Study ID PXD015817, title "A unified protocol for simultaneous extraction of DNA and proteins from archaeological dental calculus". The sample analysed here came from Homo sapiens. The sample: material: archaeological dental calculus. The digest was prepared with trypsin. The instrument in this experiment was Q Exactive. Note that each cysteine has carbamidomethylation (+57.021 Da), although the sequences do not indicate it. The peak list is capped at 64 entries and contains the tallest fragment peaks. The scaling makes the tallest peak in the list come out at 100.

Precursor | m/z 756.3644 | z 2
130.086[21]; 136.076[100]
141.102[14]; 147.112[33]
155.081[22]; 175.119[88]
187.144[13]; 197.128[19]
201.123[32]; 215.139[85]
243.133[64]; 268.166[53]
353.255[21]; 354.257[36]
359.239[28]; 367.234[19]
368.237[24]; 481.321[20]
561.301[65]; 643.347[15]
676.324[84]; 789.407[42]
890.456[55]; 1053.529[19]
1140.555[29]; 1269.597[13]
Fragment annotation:
175.119 → y1 +R
359.239 → y3 +LA
561.301 → y5 +SD
676.324 → y6 +N(deam)
789.407 → y7 +L
890.456 → y8 +T
1053.529 → y9 +Y
1140.555 → y10 +S
1269.597 → y11 +E
243.133 → b2 +LE
215.139 → a2
136.076 → imm(Y)
Ranked matches: {"LEESYTLN(deam)SDLAR": "almost certain, 99%"}
Elemental formula: C64H102N16O26; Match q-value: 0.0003; Protein match: Leukocyte elastase inhibitor (SERPINB1, P30740); Residues: 278-290; Precursor neutral mass: 1510.714 Da; Order taken from the database: L1-E2, S9-D10, L11-A12